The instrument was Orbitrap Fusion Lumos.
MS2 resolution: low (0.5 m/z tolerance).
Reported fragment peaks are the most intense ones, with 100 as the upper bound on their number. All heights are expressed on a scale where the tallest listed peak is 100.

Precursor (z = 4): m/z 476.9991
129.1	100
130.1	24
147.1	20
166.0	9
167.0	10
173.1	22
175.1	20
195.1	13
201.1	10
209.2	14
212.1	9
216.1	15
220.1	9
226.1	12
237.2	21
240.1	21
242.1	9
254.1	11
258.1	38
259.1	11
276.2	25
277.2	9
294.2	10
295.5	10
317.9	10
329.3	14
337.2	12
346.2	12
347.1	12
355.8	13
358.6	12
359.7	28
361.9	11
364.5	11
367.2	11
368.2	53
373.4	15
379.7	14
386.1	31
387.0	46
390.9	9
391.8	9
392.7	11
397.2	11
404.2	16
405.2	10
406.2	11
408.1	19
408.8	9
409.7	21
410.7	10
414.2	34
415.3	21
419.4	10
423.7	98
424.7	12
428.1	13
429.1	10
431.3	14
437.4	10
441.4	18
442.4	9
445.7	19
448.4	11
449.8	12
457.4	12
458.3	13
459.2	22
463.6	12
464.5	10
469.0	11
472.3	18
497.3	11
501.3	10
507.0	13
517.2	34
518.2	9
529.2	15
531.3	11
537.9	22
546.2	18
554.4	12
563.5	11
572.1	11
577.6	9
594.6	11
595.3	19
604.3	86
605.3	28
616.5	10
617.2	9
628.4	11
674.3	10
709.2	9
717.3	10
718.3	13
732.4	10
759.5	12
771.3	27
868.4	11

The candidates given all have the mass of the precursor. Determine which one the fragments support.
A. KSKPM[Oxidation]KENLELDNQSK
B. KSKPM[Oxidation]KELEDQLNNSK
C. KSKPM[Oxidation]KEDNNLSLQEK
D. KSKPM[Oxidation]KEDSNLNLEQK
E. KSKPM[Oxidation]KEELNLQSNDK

KSKPM[Oxidation]KEDNNLSLQEK, listed as C. Ion types: b and y; matched: 11 for A, 11 for B, 22 for C, 15 for D and 12 for E.

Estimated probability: 0.99
Fragment assignments:
147.1	y1 +K
276.2	y2 +E
404.2	y3 +Q
517.2	y4 +L
604.3	y5 +S
717.3	y6 +L
216.1	b2 +KS
423.7	b7^2+
537.9	b9^2+ +DN
129.1	y1-18
518.2	y4 13C
605.3	y5 13C